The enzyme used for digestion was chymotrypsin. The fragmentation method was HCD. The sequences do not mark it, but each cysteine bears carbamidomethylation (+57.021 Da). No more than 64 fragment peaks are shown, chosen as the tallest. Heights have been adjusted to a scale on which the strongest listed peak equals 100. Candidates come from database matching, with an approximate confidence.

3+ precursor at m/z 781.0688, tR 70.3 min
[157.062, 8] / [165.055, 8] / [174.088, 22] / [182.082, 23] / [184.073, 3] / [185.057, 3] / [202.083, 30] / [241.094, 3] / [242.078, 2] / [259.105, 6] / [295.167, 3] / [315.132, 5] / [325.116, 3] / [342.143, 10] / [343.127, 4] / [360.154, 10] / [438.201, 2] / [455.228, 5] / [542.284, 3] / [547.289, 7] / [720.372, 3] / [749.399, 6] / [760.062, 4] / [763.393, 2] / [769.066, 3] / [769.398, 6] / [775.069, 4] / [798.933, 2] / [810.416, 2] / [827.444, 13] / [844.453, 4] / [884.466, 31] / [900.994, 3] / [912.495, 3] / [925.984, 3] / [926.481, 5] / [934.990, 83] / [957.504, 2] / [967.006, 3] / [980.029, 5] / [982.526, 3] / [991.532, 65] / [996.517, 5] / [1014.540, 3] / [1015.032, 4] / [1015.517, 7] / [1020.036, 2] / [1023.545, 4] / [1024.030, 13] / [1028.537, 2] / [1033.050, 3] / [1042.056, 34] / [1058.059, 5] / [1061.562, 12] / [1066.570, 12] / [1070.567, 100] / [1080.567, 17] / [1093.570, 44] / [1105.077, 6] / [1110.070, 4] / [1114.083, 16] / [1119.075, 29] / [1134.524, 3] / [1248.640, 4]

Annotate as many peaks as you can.
- y1, 182.082
- y2, 295.167
- y7, 810.416
- y9, 996.517
- y10, 1093.570
- y10²⁺, 547.289
- y13²⁺, 749.399
- y14²⁺, 798.933
- y15²⁺, 827.444
- y16²⁺, 884.466
- y17²⁺, 934.990
- y18²⁺, 991.532
- y19²⁺, 1042.056
- y20²⁺, 1070.567
- y21²⁺, 1114.083
- b2, 202.083
- b3, 259.105
- b4, 360.154
- b12, 1248.640
- b16²⁺, 844.453
- b20²⁺, 1024.030
- b21²⁺, 1080.567
- y17-H2O²⁺, 925.984
- y17-NH3²⁺, 926.481
- y19-H2O²⁺, 1033.050
- y20-H2O²⁺, 1061.562
- y21-H2O²⁺, 1105.077
- b2-H2O, 184.073
- b2-NH3, 185.057
- b3-H2O, 241.094
- b3-NH3, 242.078
- b4-H2O, 342.143
- b4-NH3, 343.127
- b5-H2O, 455.228
- b11-H2O²⁺, 542.284
- b20-NH3²⁺, 1015.517
- a2, 174.088
- prec-H2O³⁺, 775.069

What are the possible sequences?
* NSGTLTNGVRTFPSVRQSSGLY | 0.99

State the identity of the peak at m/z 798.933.
The signal at m/z 798.933 is annotated y14²⁺: the last 14 residues (VRTFPSVRQSSGLY), charge 2+.

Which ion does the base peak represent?
What appears at m/z 1070.567 is y20²⁺, namely the last 20 residues (GTLTNGVRTFPSVRQSSGLY), charge 2+.

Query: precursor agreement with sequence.
The mass error is +1.0 ppm, as the calculated m/z is 781.0680.

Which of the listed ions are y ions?
y1, y2, y7, y9, y10, y13, y14, y15, y16, y17, y18, y19, y20 and y21.